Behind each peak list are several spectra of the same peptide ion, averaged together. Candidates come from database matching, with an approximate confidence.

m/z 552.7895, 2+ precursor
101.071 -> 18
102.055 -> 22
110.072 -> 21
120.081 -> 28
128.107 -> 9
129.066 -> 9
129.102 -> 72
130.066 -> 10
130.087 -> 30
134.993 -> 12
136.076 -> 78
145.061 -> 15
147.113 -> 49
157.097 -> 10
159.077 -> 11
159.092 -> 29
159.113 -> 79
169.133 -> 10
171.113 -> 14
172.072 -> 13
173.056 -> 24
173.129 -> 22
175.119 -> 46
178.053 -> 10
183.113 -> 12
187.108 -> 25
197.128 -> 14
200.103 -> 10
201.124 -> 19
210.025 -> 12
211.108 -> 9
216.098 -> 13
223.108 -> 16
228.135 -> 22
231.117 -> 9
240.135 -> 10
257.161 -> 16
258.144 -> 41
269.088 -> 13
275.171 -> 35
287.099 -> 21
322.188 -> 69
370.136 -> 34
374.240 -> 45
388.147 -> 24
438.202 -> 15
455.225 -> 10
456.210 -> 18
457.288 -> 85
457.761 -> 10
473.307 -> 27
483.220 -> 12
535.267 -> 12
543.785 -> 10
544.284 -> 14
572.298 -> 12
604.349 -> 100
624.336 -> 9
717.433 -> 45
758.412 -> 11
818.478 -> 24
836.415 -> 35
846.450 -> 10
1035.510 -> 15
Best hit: DGNTIMVVQK
How sure: 0.99
Monoisotopic mass: 1103.5645 Da | Share of listed intensity explained: 43% | Bond coverage: 8 of 9 | Protein: Outer membrane lipoprotein SlyB (slyB, P0A905) | Location: 120-129 | Protein's organism: Escherichia coli | Residues whose order the peaks leave open: D1-G2
Marked peaks:
  101.071 imm. Q
  129.102 y1-H2O
  130.087 y1-NH3
  145.061 a2
  147.113 y1
  173.056 b2
  257.161 y2-H2O
  258.144 y2-NH3
  269.088 b3-H2O
  275.171 y2
  287.099 b3
  370.136 b4-H2O
  374.240 y3
  388.147 b4
  457.761 y8-H2O^2
  473.307 y4
  483.220 b5-H2O
  543.785 parent-H2O^2
  544.284 parent-H2O^2+i
  604.349 y5
  717.433 y6
  818.478 y7

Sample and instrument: Material from Escherichia coli was analysed. The spectra were recorded with HCD fragmentation.